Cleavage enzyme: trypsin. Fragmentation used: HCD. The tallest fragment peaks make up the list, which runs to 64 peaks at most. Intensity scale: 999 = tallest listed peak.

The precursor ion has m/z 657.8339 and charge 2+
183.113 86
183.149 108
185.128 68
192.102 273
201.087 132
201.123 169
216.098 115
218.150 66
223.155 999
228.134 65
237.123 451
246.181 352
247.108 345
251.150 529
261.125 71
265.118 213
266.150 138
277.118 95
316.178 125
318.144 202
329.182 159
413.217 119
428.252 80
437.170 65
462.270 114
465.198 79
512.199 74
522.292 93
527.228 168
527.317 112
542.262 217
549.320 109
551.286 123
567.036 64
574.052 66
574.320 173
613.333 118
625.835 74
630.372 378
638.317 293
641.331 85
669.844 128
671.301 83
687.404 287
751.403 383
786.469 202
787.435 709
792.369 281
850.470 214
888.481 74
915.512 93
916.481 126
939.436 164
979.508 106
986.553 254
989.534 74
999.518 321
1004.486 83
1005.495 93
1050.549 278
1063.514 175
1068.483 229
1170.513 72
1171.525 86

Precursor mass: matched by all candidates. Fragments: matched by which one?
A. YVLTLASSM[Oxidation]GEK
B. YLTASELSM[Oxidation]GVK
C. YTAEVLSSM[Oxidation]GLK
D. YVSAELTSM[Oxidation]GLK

YTAEVLSSM[Oxidation]GLK, labeled C. Matched fragment ions of the b and y series: 1 for A, 1 for B, 8 for C and 1 for D.

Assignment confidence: 0.99
Assigned peaks:
237.123  a2+
751.403  y7+
247.108  b2-H2O+
638.317  y6+
687.404  y7-CH4SO+
1050.549  y10+
986.553  y10-CH4SO+
850.470  y8+
265.118  b2+
318.144  b3-H2O+
786.469  y8-CH4SO+
574.320  y6-CH4SO+
551.286  y5+
979.508  y9+
915.512  y9-CH4SO+
465.198  b4+
625.835  precursor-CH4SO++